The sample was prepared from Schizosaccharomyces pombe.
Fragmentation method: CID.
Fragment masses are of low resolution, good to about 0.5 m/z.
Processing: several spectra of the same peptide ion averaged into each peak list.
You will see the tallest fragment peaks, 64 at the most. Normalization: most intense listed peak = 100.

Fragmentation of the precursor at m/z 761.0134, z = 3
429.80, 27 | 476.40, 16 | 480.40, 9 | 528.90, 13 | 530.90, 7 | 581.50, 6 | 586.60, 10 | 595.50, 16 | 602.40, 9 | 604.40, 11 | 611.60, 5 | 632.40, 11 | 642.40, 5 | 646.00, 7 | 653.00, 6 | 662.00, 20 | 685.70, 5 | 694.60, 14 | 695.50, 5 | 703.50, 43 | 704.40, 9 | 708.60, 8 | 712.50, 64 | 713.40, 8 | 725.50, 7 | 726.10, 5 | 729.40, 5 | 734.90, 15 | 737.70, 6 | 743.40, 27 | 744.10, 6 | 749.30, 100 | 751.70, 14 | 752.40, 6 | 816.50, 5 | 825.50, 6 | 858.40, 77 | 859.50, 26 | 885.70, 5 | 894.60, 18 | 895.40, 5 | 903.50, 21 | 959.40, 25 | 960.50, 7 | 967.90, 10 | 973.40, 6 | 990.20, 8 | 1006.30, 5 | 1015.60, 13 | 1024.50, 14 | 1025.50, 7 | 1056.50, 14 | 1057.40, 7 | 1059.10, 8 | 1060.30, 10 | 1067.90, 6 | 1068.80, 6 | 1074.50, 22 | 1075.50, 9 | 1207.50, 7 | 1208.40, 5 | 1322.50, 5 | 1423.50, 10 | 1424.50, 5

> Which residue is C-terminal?
The residue is lysine (K).

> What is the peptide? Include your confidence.
1. FHTQQSEDSFDTPEGVELSK | 0.99

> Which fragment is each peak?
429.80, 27 [b7^2 or y8^2] | 476.40, 16 [y4] | 480.40, 9 [y9^2] | 528.90, 13 [y10-H2O^2] | 530.90, 7 [b9^2] | 581.50, 6 [?] | 586.60, 10 [?] | 595.50, 16 [b10-H2O^2] | 602.40, 9 [y11-H2O^2] | 604.40, 11 [b10^2] | 611.60, 5 [y11^2] | 632.40, 11 [y6] | 642.40, 5 [b5] | 646.00, 7 [?] | 653.00, 6 [?] | 662.00, 20 [b11^2] | 685.70, 5 [?] | 694.60, 14 [?] | 695.50, 5 [?] | 703.50, 43 [b12-H2O^2 or y13-H2O^2] | 704.40, 9 [?] | 708.60, 8 [?] | 712.50, 64 [y13^2 or b12^2] | 713.40, 8 [?] | 725.50, 7 [?] | 726.10, 5 [?] | 729.40, 5 [b6] | 734.90, 15 [?] | 737.70, 6 [?] | 743.40, 27 [y7-H2O] | 744.10, 6 [?] | 749.30, 100 [?] | 751.70, 14 [b13-H2O^2] | 752.40, 6 [?] | 816.50, 5 [?] | 825.50, 6 [b14^2] | 858.40, 77 [y8 or b7] | 859.50, 26 [?] | 885.70, 5 [?] | 894.60, 18 [b16-H2O^2] | 895.40, 5 [?] | 903.50, 21 [b16^2] | 959.40, 25 [y9] | 960.50, 7 [y9 13C] | 967.90, 10 [b17^2] | 973.40, 6 [b8] | 990.20, 8 [?] | 1006.30, 5 [?] | 1015.60, 13 [b18-H2O^2] | 1024.50, 14 [b18^2] | 1025.50, 7 [?] | 1056.50, 14 [y10-H2O] | 1057.40, 7 [y10-H2O 13C] | 1059.10, 8 [?] | 1060.30, 10 [b9] | 1067.90, 6 [?] | 1068.80, 6 [?] | 1074.50, 22 [y10] | 1075.50, 9 [y10 13C] | 1207.50, 7 [b10] | 1208.40, 5 [b10 13C] | 1322.50, 5 [b11] | 1423.50, 10 [b12 or y13] | 1424.50, 5 [?]

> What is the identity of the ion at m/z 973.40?
m/z 973.40 is assigned as b8, that is, the first 8 residues (FHTQQSED), charge 1+.

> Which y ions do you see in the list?
y4, y6, y9, y10 and y11.

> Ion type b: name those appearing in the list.
b5, b6, b8, b9, b10, b11, b14, b16, b17 and b18.

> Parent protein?
Uncharacterized protein C1039.02 (SPAC1039.02, Q9US39), residues 350 to 369.